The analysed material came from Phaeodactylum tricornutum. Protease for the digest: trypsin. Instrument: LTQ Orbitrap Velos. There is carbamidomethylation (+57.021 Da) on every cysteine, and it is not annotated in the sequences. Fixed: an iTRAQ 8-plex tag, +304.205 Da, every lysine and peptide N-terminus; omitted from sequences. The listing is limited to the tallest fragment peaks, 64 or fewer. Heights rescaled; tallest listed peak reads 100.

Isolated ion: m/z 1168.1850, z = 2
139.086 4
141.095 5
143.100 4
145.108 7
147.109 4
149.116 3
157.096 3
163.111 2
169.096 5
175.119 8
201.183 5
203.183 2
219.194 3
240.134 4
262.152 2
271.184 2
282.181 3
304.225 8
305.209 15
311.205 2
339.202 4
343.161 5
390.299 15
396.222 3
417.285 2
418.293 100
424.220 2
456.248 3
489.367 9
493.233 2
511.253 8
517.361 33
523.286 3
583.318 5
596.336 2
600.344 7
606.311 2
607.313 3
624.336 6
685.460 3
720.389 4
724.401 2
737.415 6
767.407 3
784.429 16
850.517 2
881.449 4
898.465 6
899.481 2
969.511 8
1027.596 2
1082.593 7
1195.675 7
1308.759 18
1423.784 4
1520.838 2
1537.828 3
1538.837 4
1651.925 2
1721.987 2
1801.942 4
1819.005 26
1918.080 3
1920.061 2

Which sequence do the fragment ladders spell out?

The precursor at m/z 1168.1850 with charge 2+ has a neutral mass of 2334.355 Da.

Start at 19.018 (water plus a proton) and follow the y series from the C-terminus:
y1 175.119: +156.101 = R
y2 262.152: +87.033 = S
y? 600.344: +338.192 = an unassigned stretch
y? 784.429: +184.085 = possibly P + S
y? 898.465: +114.036 = N
y? 969.511: +71.046 = A
y? 1082.593: +113.082 = L/I
y? 1195.675: +113.082 = L/I
y? 1308.759: +113.084 = L/I
y? 1423.784: +115.025 = D
y? 1537.828: +114.044 = N
y? 1819.005: +281.177 = an unassigned stretch
y? 1918.080: +99.075 = V
Spacing between the final y ion and MH+: 417.28 = L/I with the terminal +304.21

Stepping through the b ions from the N-terminus, beginning from a proton (1.007):
b1 418.293: +417.286 = L/I with the terminal +304.21
b2 517.361: +99.068 = V
b4 685.460: +168.099 = possibly A + P
b? 1027.596: +342.136 = an unassigned stretch

The complement of y 1537.828 lies 113.08 from b 685.460: L/I

These steps get as far as LV[gap 168.099]LNDLLLAN[gap 184.085][gap 338.192]SR, leaving the gaps open. Any L could be I.

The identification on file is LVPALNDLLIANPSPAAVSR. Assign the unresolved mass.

Gap 168.099 -> PA (168.090)
Gap 184.085 -> PS (184.085)
Gap 338.192 -> PAAV (338.195)
The whole peptide comes to 2334.358 Da, against 2334.355 measured.

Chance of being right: 0.99
Labelled peaks:
m/z 169.10: int. PA
m/z 175.12: y1
m/z 240.13: int. PAA
m/z 262.15: y2
m/z 282.18: int. PAL
m/z 305.21: intact tag
m/z 339.20: int. PAAV
m/z 343.16: int. LND
m/z 390.30: a1
m/z 396.22: int. PALN
m/z 418.29: b1
m/z 424.22: int. PSPAA
m/z 489.37: a2
m/z 511.25: int. PALND
m/z 517.36: b2
m/z 523.29: int. PSPAAV
m/z 583.32: y6-17
m/z 600.34: y6
m/z 624.34: int. PALNDL
m/z 685.46: b4
m/z 767.41: y8-17
m/z 784.43: y8
m/z 881.45: y9-17
m/z 898.47: y9
m/z 969.51: y10
m/z 1027.60: b7
m/z 1082.59: y11
m/z 1195.68: y12
m/z 1308.76: y13
m/z 1423.78: y14
m/z 1537.83: y15
m/z 1538.84: y15 iso1
m/z 1819.01: y18
m/z 1918.08: y19